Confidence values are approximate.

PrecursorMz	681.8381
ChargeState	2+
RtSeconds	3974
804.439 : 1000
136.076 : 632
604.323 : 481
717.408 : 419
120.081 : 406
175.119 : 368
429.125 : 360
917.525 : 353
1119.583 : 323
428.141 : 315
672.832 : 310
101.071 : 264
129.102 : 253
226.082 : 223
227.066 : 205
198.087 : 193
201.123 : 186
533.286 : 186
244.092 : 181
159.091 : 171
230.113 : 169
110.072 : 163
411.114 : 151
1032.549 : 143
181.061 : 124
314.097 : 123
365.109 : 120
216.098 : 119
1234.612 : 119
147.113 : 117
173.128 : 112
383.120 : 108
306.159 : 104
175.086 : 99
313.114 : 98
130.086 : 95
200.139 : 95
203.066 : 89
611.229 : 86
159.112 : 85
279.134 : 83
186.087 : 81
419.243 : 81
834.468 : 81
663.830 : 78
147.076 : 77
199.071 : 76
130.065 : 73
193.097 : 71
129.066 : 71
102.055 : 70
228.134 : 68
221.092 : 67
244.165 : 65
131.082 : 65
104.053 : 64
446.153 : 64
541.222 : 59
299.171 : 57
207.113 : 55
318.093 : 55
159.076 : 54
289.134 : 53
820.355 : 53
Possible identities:
#1 QDSDLSLANLMR: confident
PTMs: none
Molecular formula: C55H95N17O21S
Calculated mass: 1361.6609 Da
Intensity explained: 63%
Bonds covered: 11 of 11
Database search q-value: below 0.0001
Protein: Nucleoporin Nup188 (Nup188, A0A0B4K859)
Location: 1460-1471
Taxon: Drosophila melanogaster
Measured neutral mass: 1361.662 Da
Order taken from the database: none
Peak labels:
  101.07 a1
  104.05 immonium M
  173.13 internal-LS-28
  175.12 y1
  186.09 internal-AN
  200.14 internal-NL-28
  201.12 internal-LS
  203.07 internal-DS
  216.10 a2
  226.08 b2-18
  227.07 b2-17
  228.13 internal-NL
  244.09 b2
  289.13 y2-17
  299.17 internal-LAN
  306.16 y2
  313.11 b3-18
  314.10 b3-17
  318.09 internal-DSD
  419.24 y3
  428.14 b4-18
  429.13 b4-17
  446.15 b4
  533.29 y4
  541.22 b5-18
  604.32 y5
  672.83 parent-18(2+)
  717.41 y6
  804.44 y7
  917.53 y8
  1032.55 y9
  1119.58 y10
  1234.61 y11

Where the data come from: Organism(s): Drosophila melanogaster. The protease here was trypsin. Recorded with HCD fragmentation (instrument: Q Exactive).